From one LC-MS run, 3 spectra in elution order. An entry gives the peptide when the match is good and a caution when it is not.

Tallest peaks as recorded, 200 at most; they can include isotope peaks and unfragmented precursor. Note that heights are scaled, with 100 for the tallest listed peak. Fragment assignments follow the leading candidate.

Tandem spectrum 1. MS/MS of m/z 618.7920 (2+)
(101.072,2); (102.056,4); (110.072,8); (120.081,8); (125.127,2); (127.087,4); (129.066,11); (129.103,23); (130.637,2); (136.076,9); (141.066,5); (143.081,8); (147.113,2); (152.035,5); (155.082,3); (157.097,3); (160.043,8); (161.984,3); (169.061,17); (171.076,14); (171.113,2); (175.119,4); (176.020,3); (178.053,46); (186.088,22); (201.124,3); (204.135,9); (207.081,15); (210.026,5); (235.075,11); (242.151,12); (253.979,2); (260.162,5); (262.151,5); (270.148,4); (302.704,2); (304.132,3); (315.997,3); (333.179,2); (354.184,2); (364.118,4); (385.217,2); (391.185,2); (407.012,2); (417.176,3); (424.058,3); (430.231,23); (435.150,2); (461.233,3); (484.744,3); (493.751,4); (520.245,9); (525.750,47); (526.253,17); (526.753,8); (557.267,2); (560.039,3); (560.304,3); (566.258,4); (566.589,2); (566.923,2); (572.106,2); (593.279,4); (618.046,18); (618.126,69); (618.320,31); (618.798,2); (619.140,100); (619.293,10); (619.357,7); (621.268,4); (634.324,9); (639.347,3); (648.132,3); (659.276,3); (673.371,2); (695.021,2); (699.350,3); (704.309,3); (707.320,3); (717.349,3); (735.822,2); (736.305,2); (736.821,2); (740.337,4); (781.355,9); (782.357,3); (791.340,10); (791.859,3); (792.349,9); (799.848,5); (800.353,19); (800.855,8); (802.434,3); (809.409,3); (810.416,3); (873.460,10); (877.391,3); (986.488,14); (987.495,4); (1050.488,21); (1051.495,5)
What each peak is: 147.113 y1 +K, 204.135 y2 +G, 333.179 y3 +E, 461.233 y4 +Q, 560.304 y5 +V, 802.434 y7 +EL, 873.460 y8 +A, 235.075 b2 +M(diox)A, 364.118 b3 +E, 435.150 b4 +A, 129.103 y1-H2O, 659.276 b6-H2O, 207.081 a2, 618.798 p²⁺, 101.072 Q immonium, 102.056 E immonium
Peptide: M(diox)AEAELVQEGK
Confidence: weak, 40%
Next best: none found

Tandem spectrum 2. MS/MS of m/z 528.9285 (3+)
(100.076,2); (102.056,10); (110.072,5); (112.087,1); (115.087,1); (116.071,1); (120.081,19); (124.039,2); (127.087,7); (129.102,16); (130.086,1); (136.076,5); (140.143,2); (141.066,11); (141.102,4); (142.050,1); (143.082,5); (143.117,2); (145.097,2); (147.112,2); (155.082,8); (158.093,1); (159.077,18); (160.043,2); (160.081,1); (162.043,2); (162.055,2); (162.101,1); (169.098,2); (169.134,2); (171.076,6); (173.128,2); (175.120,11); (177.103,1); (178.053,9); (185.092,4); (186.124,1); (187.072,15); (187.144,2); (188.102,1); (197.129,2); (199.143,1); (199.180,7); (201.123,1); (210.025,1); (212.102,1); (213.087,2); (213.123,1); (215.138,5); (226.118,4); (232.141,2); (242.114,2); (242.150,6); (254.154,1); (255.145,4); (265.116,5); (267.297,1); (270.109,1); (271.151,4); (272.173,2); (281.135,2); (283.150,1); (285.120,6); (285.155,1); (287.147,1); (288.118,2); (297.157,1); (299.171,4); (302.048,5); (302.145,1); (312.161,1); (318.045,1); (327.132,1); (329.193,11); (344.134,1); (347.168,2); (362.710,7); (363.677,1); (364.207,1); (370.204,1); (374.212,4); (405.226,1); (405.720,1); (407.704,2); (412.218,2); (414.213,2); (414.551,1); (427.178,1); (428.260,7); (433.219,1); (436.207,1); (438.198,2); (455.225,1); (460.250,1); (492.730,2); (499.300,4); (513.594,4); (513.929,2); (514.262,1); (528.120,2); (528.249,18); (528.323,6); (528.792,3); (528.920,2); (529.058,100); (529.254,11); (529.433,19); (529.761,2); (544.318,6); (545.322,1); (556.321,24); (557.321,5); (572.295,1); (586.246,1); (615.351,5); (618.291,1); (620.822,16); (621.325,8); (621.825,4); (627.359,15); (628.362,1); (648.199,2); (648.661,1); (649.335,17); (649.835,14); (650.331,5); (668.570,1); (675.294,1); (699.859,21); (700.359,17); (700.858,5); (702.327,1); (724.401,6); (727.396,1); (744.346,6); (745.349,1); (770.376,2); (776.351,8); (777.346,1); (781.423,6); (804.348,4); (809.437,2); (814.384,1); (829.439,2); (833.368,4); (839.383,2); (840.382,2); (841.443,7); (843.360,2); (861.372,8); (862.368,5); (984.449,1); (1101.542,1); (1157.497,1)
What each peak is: nothing assigned
Peptide: none found

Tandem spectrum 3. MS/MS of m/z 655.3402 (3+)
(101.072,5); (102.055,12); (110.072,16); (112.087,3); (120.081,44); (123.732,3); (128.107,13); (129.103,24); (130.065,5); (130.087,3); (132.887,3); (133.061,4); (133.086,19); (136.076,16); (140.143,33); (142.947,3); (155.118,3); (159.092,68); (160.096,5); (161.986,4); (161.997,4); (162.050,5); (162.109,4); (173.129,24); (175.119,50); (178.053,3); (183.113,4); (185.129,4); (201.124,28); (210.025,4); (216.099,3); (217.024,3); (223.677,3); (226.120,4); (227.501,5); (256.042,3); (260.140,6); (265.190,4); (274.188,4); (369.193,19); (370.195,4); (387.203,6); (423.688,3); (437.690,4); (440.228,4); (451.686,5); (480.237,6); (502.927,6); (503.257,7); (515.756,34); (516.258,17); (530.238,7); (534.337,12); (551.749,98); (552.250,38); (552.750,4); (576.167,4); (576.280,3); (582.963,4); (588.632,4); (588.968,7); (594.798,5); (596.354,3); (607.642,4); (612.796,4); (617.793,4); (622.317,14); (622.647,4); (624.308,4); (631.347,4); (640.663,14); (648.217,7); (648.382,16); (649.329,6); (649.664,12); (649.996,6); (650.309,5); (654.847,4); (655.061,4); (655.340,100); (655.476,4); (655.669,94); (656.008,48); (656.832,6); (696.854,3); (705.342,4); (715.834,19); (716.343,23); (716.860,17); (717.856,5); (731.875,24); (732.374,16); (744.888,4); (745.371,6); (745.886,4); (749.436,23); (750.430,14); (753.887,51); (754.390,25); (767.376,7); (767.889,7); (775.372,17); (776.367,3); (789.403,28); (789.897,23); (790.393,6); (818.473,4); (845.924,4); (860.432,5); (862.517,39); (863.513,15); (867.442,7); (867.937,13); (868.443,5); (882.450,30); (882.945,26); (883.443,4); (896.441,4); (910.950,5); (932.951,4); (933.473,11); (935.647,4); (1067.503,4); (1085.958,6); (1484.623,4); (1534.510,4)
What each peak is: 175.119 y1 +R, 274.188 y2 +V, 534.337 y4 +FL, 648.382 y5 +N, 749.436 y6 +T, 862.517 y7 +L, 753.887 y13²⁺, 789.403 y14²⁺ +A, 882.450 y15²⁺ +W, 588.632 y15³⁺, 622.317 y16³⁺ +T, 201.124 b2 +VT, 387.203 b3 +W, 696.854 y12-NH3²⁺, 744.888 y13-H2O²⁺, 745.371 y13-NH3²⁺, 183.113 b2-H2O, 369.193 b3-H2O, 440.228 b4-H2O, 173.129 a2, 649.664 p-NH3³⁺, 655.340 p³⁺, 216.099 int(TN), 112.087 R-NH3 immonium, 120.081 F immonium, 159.092 W immonium, 160.096 W immonium M+1, 370.195 b3-H2O M+1, 588.968 y15³⁺ M+1, 622.647 y16³⁺ M+1, 649.996 p-NH3³⁺ M+1, 754.390 y13²⁺ M+1, 863.513 y7 M+1, 882.945 y15²⁺ M+1, 883.443 y15²⁺ M+2
Peptide: VTWAPPPSIDLTNFLVR, carrying a potassium ion in place of a proton (+37.956 Da) at an undetermined site
Confidence: strong, 90%
Next best: none found

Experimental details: The protease used was trypsin. Analysis was carried out on Q Exactive.